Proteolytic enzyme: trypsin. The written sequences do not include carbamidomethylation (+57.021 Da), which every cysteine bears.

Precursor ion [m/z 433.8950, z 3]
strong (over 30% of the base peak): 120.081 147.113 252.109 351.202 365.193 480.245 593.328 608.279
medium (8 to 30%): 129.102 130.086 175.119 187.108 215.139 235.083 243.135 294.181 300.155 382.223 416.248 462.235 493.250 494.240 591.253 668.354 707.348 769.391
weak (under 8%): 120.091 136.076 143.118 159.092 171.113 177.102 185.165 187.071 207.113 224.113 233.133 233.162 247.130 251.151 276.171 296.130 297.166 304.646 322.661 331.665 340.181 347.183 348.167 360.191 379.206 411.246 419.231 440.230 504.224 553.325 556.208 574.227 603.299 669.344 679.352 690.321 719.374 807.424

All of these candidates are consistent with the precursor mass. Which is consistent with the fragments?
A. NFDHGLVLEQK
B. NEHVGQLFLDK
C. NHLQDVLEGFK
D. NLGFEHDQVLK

Final answer: C, NHLQDVLEGFK.

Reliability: firm
Matched peaks:
y1 147.113
y2 294.181
y3 351.202
y4 480.245
y5 593.328
y5^2 297.166
y7 807.424
b2 252.109
b3 365.193
b4 493.250
b4^2 247.130
b5 608.279
b5^2 304.646
b6 707.348
y1-H2O 129.102
y1-NH3 130.086
y2-H2O 276.171
y4-H2O 462.235
b2-NH3 235.083
b3-H2O 347.183
b3-NH3 348.167
b5-NH3 591.253
b5-NH3^2 296.130
b6-NH3 690.321
a2 224.113
a6 679.352
EG internal 187.071
LE-CO internal 215.139
LE internal 243.135
HL internal 251.151
LEG internal 300.155
HLQ internal 379.206
imm. F 120.081